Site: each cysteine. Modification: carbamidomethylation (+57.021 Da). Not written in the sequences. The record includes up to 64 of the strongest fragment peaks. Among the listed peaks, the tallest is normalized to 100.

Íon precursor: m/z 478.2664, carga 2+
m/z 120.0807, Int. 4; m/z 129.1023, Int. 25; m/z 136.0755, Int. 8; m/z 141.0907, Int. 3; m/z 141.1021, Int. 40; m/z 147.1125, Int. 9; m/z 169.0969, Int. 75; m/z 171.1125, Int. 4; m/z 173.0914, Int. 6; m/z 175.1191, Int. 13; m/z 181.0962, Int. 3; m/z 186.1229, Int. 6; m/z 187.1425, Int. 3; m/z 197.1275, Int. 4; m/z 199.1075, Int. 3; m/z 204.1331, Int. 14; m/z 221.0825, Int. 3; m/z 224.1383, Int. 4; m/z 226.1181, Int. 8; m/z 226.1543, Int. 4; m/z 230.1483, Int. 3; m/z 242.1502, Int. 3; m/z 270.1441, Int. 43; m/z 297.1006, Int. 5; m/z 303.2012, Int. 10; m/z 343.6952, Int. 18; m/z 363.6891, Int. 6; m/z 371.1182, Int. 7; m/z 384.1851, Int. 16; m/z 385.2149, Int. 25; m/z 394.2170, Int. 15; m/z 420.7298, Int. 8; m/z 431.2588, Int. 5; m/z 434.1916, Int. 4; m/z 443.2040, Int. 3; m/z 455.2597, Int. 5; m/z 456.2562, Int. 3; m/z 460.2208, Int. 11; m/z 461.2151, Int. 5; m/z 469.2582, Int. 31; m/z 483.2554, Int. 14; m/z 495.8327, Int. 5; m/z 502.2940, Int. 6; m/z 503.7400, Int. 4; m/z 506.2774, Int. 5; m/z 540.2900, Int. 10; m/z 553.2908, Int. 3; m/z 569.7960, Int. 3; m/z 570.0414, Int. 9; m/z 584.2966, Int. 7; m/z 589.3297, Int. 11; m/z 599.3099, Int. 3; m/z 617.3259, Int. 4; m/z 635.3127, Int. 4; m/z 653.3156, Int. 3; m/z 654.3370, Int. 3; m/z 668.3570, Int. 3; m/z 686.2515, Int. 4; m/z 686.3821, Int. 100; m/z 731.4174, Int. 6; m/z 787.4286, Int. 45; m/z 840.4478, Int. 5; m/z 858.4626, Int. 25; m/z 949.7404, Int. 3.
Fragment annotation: 147.1125: y1, 204.1331: y2, 303.2012: y3, 431.2588: y4, 502.2940: y5, 589.3297: y6, 686.3821: y7, 343.6952: y7 2+, 787.4286: y8, 394.2170: y8 2+, 858.4626: y9, 169.0969: b2, 270.1441: b3, 653.3156: b7, 129.1023: y1-H2O, 186.1229: y2-H2O, 385.2149: y8-H2O 2+, 840.4478: y9-H2O, 420.7298: y9-H2O 2+, 635.3127: b7-H2O, 141.1021: a2, 242.1502: a3, 469.2582: p-H2O 2+, 171.1125: internal TP-CO, 173.0914: internal AT, 181.0962: internal TP-H2O, 199.1075: internal TP, 384.1851: internal PSAQ, 483.2554: internal PSAQV
Hits: {"PATPSAQVGK": "90%"}
Modified residues: none | Mass error: +5.0 ppm | Cleavages seen: 9 of 9 | Measured neutral mass: 954.518 Da | Cleavage: one end was not made by the enzyme

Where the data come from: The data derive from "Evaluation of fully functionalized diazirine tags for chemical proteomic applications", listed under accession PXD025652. Material from Homo sapiens was analysed. The proteins were cleaved with trypsin. Run on Orbitrap Fusion Lumos, fragmented with HCD.